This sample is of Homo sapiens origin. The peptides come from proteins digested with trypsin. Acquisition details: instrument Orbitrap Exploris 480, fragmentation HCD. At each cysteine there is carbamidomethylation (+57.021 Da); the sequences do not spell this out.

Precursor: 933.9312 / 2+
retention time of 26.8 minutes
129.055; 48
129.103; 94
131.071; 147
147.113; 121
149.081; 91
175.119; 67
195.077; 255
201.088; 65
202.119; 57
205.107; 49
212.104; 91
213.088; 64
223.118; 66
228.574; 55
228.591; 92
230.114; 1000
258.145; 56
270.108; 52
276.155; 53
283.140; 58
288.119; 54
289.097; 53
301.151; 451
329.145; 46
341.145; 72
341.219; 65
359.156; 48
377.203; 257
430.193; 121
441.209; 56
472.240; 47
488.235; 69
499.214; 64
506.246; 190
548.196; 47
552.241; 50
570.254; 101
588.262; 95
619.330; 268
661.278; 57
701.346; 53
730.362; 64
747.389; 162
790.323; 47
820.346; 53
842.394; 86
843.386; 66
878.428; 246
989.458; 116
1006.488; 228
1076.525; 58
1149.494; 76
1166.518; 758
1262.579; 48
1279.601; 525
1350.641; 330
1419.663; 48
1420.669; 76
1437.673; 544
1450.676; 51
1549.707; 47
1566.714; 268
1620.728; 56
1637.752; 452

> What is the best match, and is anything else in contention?
TQAESALCQMQLETEK - almost certain

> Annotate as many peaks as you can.
- 129.103: y1-H2O+
- 147.113: y1+
- 201.088: int AE
- 202.119: a2+
- 212.104: b2-H2O+
- 213.088: b2-NH3+
- 230.114: b2+
- 258.145: y2-H2O+
- 270.108: int AES-H2O
- 276.155: y2+
- 283.140: b3-H2O+
- 288.119: int AES
- 289.097: int CQ
- 301.151: b3+
- 329.145: int QAE
- 359.156: int AESA
- 377.203: y3+
- 430.193: b4+
- 472.240: int QLET
- 488.235: y4-H2O+
- 499.214: b5-H2O+
- 506.246: y4+
- 548.196: int CQMQ
- 570.254: b6-H2O+
- 588.262: b6+
- 619.330: y5+
- 701.346: b7+
- 730.362: y6-NH3+
- 747.389: y6+
- 878.428: y7+
- 989.458: y8-NH3+
- 1006.488: y8+
- 1149.494: y9-NH3+
- 1166.518: y9+
- 1262.579: y10-NH3+
- 1279.601: y10+
- 1350.641: y11+
- 1419.663: y12-H2O+
- 1420.669: y12-H2O+ isotope
- 1437.673: y12+
- 1566.714: y13+
- 1620.728: y14-NH3+
- 1637.752: y14+

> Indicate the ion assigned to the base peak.
The peak at m/z 230.114 is b2+: the first 2 residues (TQ), charge 1+.

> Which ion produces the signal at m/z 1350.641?
m/z 1350.641 = y11+; the last 11 residues (ALCQMQLETEK), charge 1+.